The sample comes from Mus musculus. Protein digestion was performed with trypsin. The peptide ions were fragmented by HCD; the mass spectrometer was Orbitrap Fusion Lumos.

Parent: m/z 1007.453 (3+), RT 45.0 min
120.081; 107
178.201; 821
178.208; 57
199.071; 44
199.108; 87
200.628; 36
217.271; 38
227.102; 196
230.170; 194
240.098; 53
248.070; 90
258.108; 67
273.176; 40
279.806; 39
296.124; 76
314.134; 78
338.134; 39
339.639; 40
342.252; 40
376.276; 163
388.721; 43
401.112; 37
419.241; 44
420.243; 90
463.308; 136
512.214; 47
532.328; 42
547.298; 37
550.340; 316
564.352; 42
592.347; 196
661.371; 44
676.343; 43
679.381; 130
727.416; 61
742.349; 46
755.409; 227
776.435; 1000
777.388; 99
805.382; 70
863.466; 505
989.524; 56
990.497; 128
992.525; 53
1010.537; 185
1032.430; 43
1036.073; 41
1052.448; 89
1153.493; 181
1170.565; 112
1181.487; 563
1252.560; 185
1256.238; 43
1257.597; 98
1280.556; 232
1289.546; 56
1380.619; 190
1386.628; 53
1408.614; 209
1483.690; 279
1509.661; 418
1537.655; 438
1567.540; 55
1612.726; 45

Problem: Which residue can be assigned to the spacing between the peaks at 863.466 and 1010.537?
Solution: Observed difference: 147.071. Matching residue: phenylalanine (F). Residue mass: 147.068.

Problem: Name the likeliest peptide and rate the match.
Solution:
- FTAAREEC[Carbamidomethyl]SEVQEPESC[Carbamidomethyl]FSPESSK[TMT6plex] [99%]

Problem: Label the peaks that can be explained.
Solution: {"120.081": "immonium F", "199.108": "int. EP-CO", "227.102": "int. EP", "230.170": "whole tag", "240.098": "int. QE-H2O", "248.070": "int. C[Carbamidomethyl]S", "258.108": "int. QE", "296.124": "int. PES-H2O", "314.134": "int. PES", "376.276": "y1", "388.721": "y5++", "463.308": "y2", "532.328": "y3-H2O", "547.298": "b5", "550.340": "y3", "661.371": "y4-H2O", "676.343": "b6", "679.381": "y4", "742.349": "y11++", "776.435": "y5", "777.388": "a7", "805.382": "b7", "863.466": "y6", "992.525": "y7-H2O", "1010.537": "y7", "1052.448": "b9", "1153.493": "a10", "1170.565": "y8", "1181.487": "b10", "1252.560": "a11", "1257.597": "y9", "1280.556": "b11", "1380.619": "a12", "1386.628": "y10", "1408.614": "b12", "1483.690": "y11", "1509.661": "a13", "1537.655": "b13", "1612.726": "y12"}

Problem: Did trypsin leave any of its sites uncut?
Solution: 1, C-terminal to R5.

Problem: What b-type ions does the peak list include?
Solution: b5, b6, b7, b9, b10, b11, b12 and b13.

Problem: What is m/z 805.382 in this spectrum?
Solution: m/z 805.382 represents b7, namely the first 7 residues (FTAAREE), charge 1+.

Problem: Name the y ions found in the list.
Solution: y1, y2, y3, y4, y5, y6, y7, y8, y9, y10, y11 and y12.